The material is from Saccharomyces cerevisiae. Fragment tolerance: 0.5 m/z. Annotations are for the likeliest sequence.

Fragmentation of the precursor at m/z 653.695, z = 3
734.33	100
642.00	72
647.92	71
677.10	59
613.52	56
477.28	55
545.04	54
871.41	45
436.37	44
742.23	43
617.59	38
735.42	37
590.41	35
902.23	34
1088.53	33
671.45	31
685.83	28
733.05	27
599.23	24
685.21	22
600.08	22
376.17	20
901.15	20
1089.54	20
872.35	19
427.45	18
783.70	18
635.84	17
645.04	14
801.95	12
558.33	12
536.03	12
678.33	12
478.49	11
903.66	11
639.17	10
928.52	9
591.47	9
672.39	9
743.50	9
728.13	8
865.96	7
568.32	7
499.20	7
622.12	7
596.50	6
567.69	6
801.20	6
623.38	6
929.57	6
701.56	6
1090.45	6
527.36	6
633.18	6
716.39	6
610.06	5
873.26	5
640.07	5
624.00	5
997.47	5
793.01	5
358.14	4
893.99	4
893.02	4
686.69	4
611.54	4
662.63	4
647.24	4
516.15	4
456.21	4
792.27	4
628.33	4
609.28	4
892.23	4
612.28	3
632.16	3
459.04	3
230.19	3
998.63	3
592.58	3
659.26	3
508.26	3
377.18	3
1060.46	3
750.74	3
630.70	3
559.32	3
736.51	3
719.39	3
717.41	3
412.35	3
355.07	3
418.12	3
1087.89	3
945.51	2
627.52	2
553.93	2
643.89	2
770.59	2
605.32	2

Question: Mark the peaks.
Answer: [(376.17, "y1 +K(+229.16)"), (477.28, "y2 +T"), (590.41, "y3 +L"), (734.33, "y5 +GS"), (516.15, "y7++ +C(+57.02)H"), (1088.53, "y8 +G"), (609.28, "y9++ +E"), (645.04, "y10++ +A"), (558.33, "b3 +(+229.16)-QTV"), (671.45, "b4 +L"), (928.52, "b7 +AEG"), (613.52, "b9++ +C(+57.02)H"), (642.00, "b10++ +G"), (685.83, "b11++ +S"), (716.39, "y5-H2O"), (635.84, "y10-H2O++"), (436.37, "y6++ or b6++"), (545.04, "y8++ or b8++"), (871.41, "y6 or b6"), (647.92, "precursor-H2O+++"), (377.18, "y1 13C"), (559.32, "b3 13C"), (591.47, "y3 13C"), (672.39, "b4 13C"), (735.42, "y5 13C"), (929.57, "b7 13C"), (1089.54, "y8 13C")]

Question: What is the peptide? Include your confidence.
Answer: {"(+229.16)-QTVLAEGC(+57.02)HGSLTK(+229.16)": "99%"}

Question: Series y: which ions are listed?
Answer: y1, y2, y3, y5, y7, y8, y9 and y10.